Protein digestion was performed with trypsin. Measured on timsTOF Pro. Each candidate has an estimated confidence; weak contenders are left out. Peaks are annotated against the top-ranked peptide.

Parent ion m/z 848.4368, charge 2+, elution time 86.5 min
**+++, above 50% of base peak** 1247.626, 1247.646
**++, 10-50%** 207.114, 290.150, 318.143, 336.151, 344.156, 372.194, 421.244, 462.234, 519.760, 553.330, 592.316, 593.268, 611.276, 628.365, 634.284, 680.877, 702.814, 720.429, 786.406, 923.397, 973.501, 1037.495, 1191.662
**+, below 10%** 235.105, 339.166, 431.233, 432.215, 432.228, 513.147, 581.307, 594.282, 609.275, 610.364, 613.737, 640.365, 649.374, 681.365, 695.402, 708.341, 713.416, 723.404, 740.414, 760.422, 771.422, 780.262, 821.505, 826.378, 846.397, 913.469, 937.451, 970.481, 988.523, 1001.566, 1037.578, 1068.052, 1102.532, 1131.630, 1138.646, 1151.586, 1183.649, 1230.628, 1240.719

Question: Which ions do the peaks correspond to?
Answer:
1247.646,y11
318.143,b3-18
336.151,b3
462.234,y4
1037.495,y9
973.501,y9-64
680.877,y12^2
207.114,a2
708.341,y6
431.233,b4-18
235.105,b2
1230.628,y11-17
988.523,b9
760.422,b7
609.275,y5

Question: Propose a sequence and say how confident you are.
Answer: SFTIPLTDLVM(ox)PSMK
Chance of being right: 0.98

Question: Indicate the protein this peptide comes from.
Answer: Apolipoprotein B-100 (LOC123723740, A0A1S3M8S7, Salmo salar), residues 2457 to 2471 (other genes whose proteins hold it: 1).

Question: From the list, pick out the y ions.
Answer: y4, y5, y6, y9, y11 and y12.

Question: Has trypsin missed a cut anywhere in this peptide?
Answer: Count: 0.

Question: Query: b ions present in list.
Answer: b2, b3, b7 and b9.